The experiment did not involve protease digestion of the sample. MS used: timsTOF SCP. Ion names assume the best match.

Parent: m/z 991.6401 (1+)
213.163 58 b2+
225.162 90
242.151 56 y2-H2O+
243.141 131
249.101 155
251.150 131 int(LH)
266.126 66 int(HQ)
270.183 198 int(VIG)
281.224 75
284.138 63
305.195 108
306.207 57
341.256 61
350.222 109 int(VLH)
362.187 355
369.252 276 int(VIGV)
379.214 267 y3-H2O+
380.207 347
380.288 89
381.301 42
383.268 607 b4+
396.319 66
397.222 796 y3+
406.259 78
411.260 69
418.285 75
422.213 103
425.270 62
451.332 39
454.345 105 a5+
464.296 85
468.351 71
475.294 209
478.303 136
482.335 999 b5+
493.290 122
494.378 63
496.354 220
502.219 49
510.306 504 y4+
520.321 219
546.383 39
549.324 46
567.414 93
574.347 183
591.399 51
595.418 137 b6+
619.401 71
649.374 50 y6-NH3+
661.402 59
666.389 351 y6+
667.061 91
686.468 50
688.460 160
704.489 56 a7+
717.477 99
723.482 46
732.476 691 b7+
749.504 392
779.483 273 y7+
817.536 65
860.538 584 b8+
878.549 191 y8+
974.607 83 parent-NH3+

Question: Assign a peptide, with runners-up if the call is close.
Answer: {"IVIGVLHQL": "99%"}

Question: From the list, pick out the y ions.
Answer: y3, y4, y6, y7 and y8.

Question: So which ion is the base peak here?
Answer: m/z 482.335 represents b5+, namely the first 5 residues (IVIGV), charge 1+.